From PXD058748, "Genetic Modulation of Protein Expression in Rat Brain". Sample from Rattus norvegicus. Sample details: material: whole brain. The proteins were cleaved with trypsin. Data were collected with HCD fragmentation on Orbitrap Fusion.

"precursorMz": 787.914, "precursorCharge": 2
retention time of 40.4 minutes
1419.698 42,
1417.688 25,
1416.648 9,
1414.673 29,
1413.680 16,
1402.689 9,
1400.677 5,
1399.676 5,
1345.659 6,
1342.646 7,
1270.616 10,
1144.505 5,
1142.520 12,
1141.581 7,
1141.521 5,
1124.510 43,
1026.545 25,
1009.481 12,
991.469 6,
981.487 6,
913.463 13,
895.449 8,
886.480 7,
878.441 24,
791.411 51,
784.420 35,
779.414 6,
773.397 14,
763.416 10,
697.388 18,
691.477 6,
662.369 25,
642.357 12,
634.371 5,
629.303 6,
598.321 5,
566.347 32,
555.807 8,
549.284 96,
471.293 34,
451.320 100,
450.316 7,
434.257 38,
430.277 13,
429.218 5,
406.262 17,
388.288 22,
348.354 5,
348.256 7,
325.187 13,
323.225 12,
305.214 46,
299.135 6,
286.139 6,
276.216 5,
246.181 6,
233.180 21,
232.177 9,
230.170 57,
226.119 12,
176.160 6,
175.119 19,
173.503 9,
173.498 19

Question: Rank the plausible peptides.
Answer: [+304.2071]-EDLESMDK[+304.2071]
Probability: 0.99

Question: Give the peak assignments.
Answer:
305.214,cleaved tag
406.262,a(1)
434.257,b(1)
451.320,y(1)
549.284,b(2)
566.347,y(2)
634.371,a(3)
662.369,b(3)
697.388,y(3)
763.416,a(4)
773.397,b(4)-H2O
784.420,y(4)
791.411,b(4)
878.441,b(5)
895.449,y(5)-H2O
913.463,y(5)
981.487,a(6)
991.469,b(6)-H2O
1009.481,b(6)
1026.545,y(6)
1124.510,b(7)
1141.581,y(7)